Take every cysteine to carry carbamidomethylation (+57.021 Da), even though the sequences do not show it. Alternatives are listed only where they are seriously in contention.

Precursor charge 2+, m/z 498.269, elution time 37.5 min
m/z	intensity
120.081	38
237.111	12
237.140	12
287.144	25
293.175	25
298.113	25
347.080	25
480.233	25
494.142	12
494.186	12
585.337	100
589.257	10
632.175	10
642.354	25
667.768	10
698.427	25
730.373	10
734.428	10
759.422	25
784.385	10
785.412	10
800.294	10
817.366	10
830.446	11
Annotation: y5^2+ (293.175) | b2 (298.113) | y5 (585.337) | y6 (698.427)
Interpretation: (pyro)-QWLPELAR
Probability correct: 85%
Competing matches: other 15%
Modified residues: cyclisation to pyroglutamate on the N-terminus
Calculated monoisotopic mass: 994.5236 Da
Explained intensity: 36%
Cleavages seen: 2 of 7
Protein: Cryptochrome-1-like (LOC101509277, A0A3Q7XYN8)
Position in protein: 428-435
Taxon: Cicer arietinum
Residues the ladder does not order: Q1-W2, P4-R8

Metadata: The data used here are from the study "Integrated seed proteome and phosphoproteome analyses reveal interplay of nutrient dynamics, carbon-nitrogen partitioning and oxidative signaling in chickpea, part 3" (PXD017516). The biological source of the sample is Cicer arietinum. Phenol extraction with methanolic ammonium acetate precipitation, TFE-based in-solution trypsin digestion, TiO2 phosphopeptide enrichment; LC-MS/MS on TripleTOF 6600. Sample conditions: material: seed; extract: TiO2 phosphopeptide enrichment. The protein sample was treated with trypsin for digestion. Run on TripleTOF 6600.